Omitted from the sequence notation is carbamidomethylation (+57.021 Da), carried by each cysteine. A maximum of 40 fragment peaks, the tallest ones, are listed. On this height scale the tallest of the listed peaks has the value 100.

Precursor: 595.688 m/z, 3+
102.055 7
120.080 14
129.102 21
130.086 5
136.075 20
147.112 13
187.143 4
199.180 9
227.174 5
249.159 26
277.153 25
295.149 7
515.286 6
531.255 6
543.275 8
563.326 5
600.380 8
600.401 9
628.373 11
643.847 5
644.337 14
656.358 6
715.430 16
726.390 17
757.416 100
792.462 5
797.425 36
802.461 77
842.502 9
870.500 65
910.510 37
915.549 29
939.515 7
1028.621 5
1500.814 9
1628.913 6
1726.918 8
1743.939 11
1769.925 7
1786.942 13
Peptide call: ISRGTIEILSDVQLIK, almost certain, 99%
Modified residues: none
Formula: C79H141N21O25
Theoretical neutral mass: 1784.0407 Da
Ion assignments:
102.055 7 imm(E)
120.080 14 n/a
129.102 21 y1-H2O
130.086 5 y1-NH3
136.075 20 n/a
147.112 13 y1
187.143 4 y3++
199.180 9 internal-IL-CO
227.174 5 internal-IL
249.159 26 n/a
277.153 25 n/a
295.149 7 n/a
515.286 6 b5
531.255 6 n/a
543.275 8 n/a
563.326 5 n/a
600.380 8 a6
600.401 9 y5
628.373 11 b6
643.847 5 n/a
644.337 14 n/a
656.358 6 n/a
715.430 16 y6
726.390 17 n/a
757.416 100 b7
792.462 5 n/a
797.425 36 n/a
802.461 77 y7
842.502 9 a8
870.500 65 b8
910.510 37 n/a
915.549 29 y8
939.515 7 n/a
1028.621 5 y9
1500.814 9 n/a
1628.913 6 n/a
1726.918 8 n/a
1743.939 11 n/a
1769.925 7 n/a
1786.942 13 n/a

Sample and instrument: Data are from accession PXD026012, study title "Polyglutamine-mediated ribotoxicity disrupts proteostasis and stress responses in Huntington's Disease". Organisms in this study: Homo sapiens and Mus musculus. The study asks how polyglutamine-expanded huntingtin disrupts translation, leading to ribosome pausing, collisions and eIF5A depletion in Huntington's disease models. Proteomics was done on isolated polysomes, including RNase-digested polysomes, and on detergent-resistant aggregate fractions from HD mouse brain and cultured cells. Enzymatic digestion was performed using trypsin. Fragment peaks have been charge-reduced to 1+ wherever their charge could be determined.